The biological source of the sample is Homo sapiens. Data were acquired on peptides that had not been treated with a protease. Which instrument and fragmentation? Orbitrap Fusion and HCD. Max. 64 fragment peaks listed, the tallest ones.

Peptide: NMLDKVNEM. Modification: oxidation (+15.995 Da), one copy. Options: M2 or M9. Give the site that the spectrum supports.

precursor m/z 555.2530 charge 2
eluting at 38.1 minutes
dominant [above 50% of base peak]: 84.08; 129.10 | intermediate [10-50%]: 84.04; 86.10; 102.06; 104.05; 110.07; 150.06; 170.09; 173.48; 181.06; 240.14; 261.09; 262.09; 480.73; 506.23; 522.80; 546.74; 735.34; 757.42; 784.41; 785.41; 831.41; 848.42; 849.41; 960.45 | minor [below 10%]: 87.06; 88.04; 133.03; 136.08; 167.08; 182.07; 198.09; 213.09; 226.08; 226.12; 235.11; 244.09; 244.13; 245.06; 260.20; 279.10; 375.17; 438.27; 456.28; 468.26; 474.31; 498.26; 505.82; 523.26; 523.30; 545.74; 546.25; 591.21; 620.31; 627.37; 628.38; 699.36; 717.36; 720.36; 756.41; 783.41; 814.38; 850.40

site: M2 | peptide: NM(ox)LDKVNEM. M2, not M9, is consistent with y1 at 150.06, b2 at 262.09 and y7 at 848.42.

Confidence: 99%
Identified fragments: immonium K-NH3 84.08; y7 848.42; b2 262.09; y1 150.06; b8++ 480.73; immonium L/I 86.10; prec-NH3++ 546.74; y6 735.34; immonium E 102.06; immonium E-H2O 84.04; b7 831.41; y2-H2O 261.09; b8 960.45; immonium M 104.05; b6 717.36; b2-NH3 245.06; LDKV internal 456.28; prec-CH4SO++ 523.26; b3 375.17; y2 279.10; b2-CH4SO 198.09; immonium D 88.04; a1 87.06; y5 620.31; b7-NH3 814.38; prec-H2O++ 546.25